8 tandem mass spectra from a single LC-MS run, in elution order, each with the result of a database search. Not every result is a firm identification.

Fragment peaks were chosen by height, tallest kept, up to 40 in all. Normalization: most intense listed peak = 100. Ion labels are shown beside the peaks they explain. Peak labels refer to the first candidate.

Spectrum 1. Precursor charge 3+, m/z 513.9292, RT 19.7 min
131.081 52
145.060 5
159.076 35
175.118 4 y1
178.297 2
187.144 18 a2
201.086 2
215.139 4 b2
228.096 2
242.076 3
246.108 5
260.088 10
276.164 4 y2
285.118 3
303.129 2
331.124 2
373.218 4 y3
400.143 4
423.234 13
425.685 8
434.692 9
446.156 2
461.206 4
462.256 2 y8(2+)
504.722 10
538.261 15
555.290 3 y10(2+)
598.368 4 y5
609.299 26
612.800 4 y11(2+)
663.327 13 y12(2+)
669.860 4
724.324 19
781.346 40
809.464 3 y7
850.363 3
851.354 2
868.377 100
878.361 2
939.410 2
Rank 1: TLTDADNPNPKPTR
Confidence: 0.90
Formula: C64H106N20O24
Precursor neutral mass: 1538.766 Da
Order not fixed by the main ion series: T1-L2, A5-D6, P8-N9, P10-K11

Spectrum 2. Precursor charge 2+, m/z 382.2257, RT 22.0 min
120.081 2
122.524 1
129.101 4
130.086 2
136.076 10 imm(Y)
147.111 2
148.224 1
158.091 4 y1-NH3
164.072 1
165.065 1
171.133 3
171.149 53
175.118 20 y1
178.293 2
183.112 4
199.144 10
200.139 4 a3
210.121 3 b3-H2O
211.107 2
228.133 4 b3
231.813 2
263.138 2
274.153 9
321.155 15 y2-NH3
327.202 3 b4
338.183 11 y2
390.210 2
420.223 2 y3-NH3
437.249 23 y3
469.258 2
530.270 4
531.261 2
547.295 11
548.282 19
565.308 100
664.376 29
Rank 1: LGGVVYR
Confidence: 0.90
Formula: C35H58N10O9
Precursor neutral mass: 762.437 Da
Order not fixed by the main ion series: L1-G3

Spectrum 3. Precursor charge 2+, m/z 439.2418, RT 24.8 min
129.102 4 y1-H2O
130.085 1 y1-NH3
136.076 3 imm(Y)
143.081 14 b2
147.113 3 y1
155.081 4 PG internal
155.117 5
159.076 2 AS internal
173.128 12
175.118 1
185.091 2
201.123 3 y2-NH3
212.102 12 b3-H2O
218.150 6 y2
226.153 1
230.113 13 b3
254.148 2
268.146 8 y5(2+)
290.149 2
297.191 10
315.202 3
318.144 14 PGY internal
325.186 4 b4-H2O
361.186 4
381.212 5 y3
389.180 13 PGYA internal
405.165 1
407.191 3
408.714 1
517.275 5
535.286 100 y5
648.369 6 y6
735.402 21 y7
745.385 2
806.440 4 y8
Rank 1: AASIPGYAK
Confidence: 0.99
Formula: C40H64N10O12
Precursor neutral mass: 876.469 Da
Order not fixed by the main ion series: P5-G6

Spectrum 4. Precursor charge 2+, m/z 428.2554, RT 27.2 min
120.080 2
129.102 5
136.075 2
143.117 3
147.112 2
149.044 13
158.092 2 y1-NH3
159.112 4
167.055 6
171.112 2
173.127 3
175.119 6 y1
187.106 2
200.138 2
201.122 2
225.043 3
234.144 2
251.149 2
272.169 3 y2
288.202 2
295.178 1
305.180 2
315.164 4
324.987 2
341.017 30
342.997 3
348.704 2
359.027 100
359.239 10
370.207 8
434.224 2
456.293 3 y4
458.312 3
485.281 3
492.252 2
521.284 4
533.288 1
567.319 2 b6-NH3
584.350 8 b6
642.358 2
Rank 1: TGIQALPR
Confidence: 0.90
Formula: C37H66N12O11
Precursor neutral mass: 854.496 Da
Order not fixed by the main ion series: T1-Q4, A5-L6

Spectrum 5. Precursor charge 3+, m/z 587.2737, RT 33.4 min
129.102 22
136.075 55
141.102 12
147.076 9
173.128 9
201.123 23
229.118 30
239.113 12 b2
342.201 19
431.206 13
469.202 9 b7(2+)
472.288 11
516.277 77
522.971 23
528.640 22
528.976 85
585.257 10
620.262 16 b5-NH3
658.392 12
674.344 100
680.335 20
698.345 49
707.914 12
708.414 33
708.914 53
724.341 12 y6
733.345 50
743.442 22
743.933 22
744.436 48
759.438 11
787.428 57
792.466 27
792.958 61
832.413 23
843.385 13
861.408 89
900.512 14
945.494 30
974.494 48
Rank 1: THNFHWNVTGPM[+15.9949]FR
Confidence: 0.60
Precursor neutral mass: 1758.799 Da

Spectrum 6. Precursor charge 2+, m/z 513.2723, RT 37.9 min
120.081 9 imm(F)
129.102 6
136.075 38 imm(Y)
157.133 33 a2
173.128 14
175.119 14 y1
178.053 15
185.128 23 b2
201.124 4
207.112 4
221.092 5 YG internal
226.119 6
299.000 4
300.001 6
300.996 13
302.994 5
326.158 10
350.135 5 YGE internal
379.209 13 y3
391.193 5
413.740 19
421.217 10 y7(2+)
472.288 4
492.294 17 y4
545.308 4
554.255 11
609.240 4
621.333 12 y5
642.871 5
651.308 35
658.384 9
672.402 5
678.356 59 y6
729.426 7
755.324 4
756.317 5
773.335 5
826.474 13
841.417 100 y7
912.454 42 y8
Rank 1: LAYGELGFR
Confidence: 0.99
Formula: C48H72N12O13
Precursor neutral mass: 1024.530 Da
Order not fixed by the main ion series: G7-F8

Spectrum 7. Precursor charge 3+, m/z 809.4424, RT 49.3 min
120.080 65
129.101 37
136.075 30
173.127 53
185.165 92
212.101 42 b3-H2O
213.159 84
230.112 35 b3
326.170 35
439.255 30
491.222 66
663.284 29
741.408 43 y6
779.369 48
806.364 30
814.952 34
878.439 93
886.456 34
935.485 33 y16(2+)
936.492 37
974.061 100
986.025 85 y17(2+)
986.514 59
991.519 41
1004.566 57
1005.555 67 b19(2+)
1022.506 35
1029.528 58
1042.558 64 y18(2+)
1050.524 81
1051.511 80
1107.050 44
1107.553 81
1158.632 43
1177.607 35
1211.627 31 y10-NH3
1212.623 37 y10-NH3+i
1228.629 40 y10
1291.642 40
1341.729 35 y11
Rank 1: AASLLTVSDNLITKEELNPLER
Confidence: 0.90
Formula: C105H180N28O37
Precursor neutral mass: 2425.305 Da
Order not fixed by the main ion series: A1-S3, V7-L11, T13-E16, L17-P19, L20-R22

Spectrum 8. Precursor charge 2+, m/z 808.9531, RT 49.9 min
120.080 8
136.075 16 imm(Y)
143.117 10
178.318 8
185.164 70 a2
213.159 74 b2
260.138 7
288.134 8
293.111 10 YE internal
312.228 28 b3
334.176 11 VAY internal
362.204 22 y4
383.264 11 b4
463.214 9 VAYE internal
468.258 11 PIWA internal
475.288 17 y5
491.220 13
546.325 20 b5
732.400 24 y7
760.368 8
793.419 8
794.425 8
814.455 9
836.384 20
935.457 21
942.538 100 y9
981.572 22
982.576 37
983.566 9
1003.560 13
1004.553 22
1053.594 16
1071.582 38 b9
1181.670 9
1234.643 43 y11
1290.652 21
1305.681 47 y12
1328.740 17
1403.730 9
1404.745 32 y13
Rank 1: VIVAYEPIWAIGTGK
Confidence: 0.99
Formula: C78H121N17O20
Precursor neutral mass: 1615.892 Da
Order not fixed by the main ion series: V1-I2, P7-I8, G12-K15

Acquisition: The digest was prepared with trypsin. The mass spectrometer used was LTQ Orbitrap Elite, with HCD as the fragmentation method.